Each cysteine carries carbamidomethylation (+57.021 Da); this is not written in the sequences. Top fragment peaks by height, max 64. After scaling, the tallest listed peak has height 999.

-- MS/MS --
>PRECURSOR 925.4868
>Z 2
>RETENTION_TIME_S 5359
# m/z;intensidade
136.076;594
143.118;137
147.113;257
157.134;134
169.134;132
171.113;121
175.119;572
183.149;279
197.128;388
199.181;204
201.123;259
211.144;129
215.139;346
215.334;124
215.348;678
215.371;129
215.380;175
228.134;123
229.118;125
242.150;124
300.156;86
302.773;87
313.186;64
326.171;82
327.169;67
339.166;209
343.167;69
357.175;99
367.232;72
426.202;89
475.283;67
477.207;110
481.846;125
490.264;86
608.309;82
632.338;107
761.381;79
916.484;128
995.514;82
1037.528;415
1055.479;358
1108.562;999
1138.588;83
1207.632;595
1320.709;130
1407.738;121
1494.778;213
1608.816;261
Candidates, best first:
  QLNSSLVALYEAASEVR (secure, 99%)
Precursor mass error: +0.5 ppm
Share of listed intensity explained: 55%
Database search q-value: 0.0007
Measured neutral mass: 1848.959 Da
Fragment assignments:
immonium Y: 136.076
int(VA-CO): 143.118
int(VA): 171.113
y1: 175.119
int(SL): 201.123
int(LN): 228.134
int(EV): 229.118
b2: 242.150
b3-NH3: 339.166
b4-NH3: 426.202
y4: 490.264
y6: 632.338
y7: 761.381
precursor-H2O^2+: 916.484
y9: 1037.528
y10: 1108.562
y11: 1207.632
y12: 1320.709
y13: 1407.738
y14: 1494.778
y15: 1608.816

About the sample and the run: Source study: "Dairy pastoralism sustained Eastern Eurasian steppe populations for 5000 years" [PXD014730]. Sample details: organism: Homo sapiens (ancient); material: dental calculus; extract: demineralized, SP3 protein extraction. The protease used was trypsin. The mass spectrometer was Q Exactive.